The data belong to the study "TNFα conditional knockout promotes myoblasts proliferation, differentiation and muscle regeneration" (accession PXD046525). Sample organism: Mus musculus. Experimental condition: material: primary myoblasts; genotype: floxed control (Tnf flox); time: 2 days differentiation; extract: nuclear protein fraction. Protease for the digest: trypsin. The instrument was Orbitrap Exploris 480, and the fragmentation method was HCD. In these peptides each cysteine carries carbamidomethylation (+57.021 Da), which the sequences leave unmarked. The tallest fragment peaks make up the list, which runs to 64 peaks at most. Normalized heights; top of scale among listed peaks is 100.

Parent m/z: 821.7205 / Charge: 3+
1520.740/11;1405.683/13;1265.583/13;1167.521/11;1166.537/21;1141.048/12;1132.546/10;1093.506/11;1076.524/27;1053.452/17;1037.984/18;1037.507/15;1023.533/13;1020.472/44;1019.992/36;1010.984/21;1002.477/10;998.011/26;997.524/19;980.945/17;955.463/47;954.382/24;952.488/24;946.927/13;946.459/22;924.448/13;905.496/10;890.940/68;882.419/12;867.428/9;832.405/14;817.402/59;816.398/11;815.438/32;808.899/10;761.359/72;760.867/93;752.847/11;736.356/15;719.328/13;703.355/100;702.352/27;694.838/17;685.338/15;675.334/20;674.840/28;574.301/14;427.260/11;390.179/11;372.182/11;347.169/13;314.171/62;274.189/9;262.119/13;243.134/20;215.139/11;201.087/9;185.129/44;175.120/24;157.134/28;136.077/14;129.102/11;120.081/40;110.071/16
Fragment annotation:
m/z 110.071: Imm-H
m/z 120.081: Imm-F
m/z 136.077: Imm-Y
m/z 175.120: y1
m/z 262.119: b2
m/z 274.189: y2
m/z 390.179: b3
m/z 832.405: b15-H2O(2+)
m/z 954.382: y8
m/z 980.945: y17(2+)
m/z 1037.984: b18(2+)
m/z 1053.452: y9
m/z 1166.537: y10
Putative peptide: FNQLNEDVTHVIVGDYDDDVR (very high, 99%)
Chemical formula: C106H159N29O39
Theoretical neutral mass: 2462.1350 Da
Backbone bonds with an ion: 9 of 20
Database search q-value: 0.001
Taxon: Mus musculus